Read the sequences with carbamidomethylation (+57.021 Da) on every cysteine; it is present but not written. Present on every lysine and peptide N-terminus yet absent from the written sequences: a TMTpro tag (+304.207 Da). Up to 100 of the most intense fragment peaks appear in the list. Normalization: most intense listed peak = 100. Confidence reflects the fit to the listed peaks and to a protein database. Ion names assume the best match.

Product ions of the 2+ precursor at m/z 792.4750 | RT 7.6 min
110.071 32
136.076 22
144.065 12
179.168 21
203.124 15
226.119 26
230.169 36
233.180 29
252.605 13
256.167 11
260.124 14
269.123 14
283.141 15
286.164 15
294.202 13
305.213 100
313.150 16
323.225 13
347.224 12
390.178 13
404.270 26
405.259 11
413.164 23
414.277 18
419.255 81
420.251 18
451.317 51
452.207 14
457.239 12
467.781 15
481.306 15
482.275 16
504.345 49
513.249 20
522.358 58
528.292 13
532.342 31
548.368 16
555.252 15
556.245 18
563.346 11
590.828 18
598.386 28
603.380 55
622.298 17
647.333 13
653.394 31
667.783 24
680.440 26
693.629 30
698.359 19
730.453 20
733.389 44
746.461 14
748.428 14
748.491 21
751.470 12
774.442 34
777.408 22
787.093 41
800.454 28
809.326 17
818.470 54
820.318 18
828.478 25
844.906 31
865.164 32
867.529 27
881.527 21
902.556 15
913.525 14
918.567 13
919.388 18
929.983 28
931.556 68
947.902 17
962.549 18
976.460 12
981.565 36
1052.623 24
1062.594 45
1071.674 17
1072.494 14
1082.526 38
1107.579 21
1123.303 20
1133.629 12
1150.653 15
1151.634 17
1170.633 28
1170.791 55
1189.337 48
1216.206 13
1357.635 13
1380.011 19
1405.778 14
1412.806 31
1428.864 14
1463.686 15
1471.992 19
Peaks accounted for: whole tag (305.213); b1 (419.255); y1 (451.317); a2 (504.345); y2 (522.358); b2 (532.342); b3 (603.380); y3 (653.394); b5-18 (800.454); b5 (818.470); y5 (867.529); b6 (931.556); y6 (981.565); y7 (1052.623); b7 (1062.594); b8 (1133.629)
ID: NIANTLMAK
Probability: 0.99
PTMs: only the fixed ones; Formula: C57[13C]14H124N14[15N]4O19S; Calculated mass: 1582.9362 Da; Mass error: -0.5 ppm; Intensity explained: 31%; Bonds covered: 8 of 8; From protein: Pre-mRNA-processing factor 6 (PRPF6, O94906); Protein positions: 794-802; Species: Homo sapiens; Precursor neutral mass: 1582.935 Da

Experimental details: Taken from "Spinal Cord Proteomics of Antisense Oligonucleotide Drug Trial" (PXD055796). Taxon: Homo sapiens. Recorded for this sample: run type: fraction series; material: spinal cord tissue; extract: high-pH reversed-phase peptide fraction; fraction: 25. Digestion of the proteins employed trypsin. How were the spectra acquired? On Orbitrap Astral, using HCD.